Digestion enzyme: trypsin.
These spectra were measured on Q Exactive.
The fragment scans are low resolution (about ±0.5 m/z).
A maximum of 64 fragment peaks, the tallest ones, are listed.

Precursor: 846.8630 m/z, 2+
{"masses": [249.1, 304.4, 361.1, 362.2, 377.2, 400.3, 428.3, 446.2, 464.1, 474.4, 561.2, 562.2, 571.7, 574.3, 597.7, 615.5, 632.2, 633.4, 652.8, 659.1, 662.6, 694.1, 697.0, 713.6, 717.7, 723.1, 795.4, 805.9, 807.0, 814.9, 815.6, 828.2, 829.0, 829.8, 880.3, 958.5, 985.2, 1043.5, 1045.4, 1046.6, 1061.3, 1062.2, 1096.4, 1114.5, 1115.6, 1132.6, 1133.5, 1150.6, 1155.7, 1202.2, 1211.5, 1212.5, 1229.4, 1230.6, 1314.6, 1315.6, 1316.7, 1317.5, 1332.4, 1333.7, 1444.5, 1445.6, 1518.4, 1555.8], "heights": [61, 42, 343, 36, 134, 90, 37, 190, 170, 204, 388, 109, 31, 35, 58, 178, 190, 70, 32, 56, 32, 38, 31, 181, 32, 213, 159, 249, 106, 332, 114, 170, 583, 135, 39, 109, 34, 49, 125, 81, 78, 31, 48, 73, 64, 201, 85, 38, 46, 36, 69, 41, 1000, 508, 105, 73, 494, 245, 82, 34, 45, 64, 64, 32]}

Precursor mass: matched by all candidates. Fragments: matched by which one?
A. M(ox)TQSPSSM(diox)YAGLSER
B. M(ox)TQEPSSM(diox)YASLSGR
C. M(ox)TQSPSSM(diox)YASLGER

M(ox)TQSPSSM(diox)YASLGER, labeled C.

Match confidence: highly likely
Peaks accounted for: 249.1 b2, 304.4 y2, 361.1 y3, 362.2 y3 iso1, 377.2 b3, 446.2 b4-H2O, 464.1 b4, 474.4 y4, 561.2 y5 or b5, 615.5 y11++, 632.2 y6, 633.4 y6 iso1, 723.1 y13++, 795.4 y7, 880.3 b8-H2O, 958.5 y8, 1043.5 b9-H2O, 1045.4 y9, 1046.6 y9 iso1, 1061.3 b9, 1062.2 b9 iso1, 1132.6 y10 or b10, 1211.5 y11-H2O, 1229.4 y11, 1230.6 y11 iso1, 1314.6 b12-H2O, 1316.7 y12, 1332.4 b12, 1444.5 y13, 1518.4 b14